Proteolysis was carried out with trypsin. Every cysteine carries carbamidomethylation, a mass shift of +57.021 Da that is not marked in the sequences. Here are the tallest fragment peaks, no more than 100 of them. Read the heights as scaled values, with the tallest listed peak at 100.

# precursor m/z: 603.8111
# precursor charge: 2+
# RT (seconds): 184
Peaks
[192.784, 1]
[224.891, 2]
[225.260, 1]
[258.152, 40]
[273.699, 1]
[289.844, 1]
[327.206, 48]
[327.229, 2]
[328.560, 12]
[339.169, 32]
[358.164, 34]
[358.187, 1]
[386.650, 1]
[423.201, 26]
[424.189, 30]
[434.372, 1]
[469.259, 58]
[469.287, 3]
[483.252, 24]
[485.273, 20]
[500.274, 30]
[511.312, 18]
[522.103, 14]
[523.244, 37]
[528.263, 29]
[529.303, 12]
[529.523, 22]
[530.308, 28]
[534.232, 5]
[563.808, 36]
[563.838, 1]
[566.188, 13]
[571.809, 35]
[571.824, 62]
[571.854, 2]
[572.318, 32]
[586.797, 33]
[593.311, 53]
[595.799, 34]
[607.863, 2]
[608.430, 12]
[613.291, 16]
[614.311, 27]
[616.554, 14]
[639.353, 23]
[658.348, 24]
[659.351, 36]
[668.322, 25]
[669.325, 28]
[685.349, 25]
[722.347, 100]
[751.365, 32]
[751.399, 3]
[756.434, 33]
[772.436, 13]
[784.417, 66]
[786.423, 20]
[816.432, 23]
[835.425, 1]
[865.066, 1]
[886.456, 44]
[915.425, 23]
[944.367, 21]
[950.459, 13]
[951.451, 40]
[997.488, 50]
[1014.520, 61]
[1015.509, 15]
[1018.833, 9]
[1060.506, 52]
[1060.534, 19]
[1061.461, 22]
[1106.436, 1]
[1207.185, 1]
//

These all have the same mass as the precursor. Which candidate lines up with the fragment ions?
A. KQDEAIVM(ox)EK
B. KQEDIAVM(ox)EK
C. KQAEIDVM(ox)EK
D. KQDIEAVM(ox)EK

Best fit: D
Matched b and y ion counts: 5 for A, 5 for B, 4 for C and 8 for D.

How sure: 98%
Fragment annotation:
358.164,internal-DIE
485.273,b4
529.303,y5-CH4SO
571.809,prec-CH4SO 2+
614.311,b5
668.322,b6-NH3
685.349,b6
722.347,y6
784.417,b7
835.425,y7
886.456,y8-CH4SO
950.459,y8
1014.520,y9-CH4SO
1060.506,b9
1061.461,y9-NH3